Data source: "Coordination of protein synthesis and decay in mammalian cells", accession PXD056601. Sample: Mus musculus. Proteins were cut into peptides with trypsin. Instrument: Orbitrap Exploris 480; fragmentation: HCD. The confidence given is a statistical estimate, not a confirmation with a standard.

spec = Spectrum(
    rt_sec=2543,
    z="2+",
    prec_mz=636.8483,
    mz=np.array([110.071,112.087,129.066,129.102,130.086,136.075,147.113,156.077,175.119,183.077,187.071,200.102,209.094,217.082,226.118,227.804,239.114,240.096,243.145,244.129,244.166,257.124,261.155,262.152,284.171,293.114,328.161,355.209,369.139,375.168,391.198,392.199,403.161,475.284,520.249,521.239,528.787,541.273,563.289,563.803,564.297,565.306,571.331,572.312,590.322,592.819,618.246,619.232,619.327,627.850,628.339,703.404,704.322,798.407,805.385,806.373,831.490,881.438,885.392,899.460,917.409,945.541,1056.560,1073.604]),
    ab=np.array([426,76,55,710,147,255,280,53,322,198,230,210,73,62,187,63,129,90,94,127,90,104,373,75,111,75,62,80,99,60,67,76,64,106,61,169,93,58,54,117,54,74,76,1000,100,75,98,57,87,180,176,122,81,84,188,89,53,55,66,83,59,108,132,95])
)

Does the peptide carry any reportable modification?
Negative.

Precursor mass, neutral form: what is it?
Evaluating 2 × (m/z − 1.00728) gives 1271.682 Da.

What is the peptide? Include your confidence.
{"AQQNKLDTINK": "99%"}

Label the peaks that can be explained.
y1-H2O 129.102
y1-NH3 130.086
y1 147.113
b2-NH3 183.077
b2 200.102
int(DT) 217.082
y2-H2O 243.145
y2-NH3 244.129
int(QQ) 257.124
y2 261.155
b3 328.161
b7-NH3²⁺ 391.198
y4 475.284
y9-NH3²⁺ 528.787
b10²⁺ 563.803
y5-H2O 572.312
y5 590.322
y10-NH3²⁺ 592.819
p-H2O²⁺ 627.850
p-NH3²⁺ 628.339
y6 703.404
b7 798.407
y7 831.490
b8-H2O 881.438
b8 899.460
y8 945.541
y9-NH3 1056.560
y9 1073.604

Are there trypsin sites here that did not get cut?
It contains 1, located after K5.

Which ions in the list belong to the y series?
y1, y2, y4, y5, y6, y7, y8 and y9.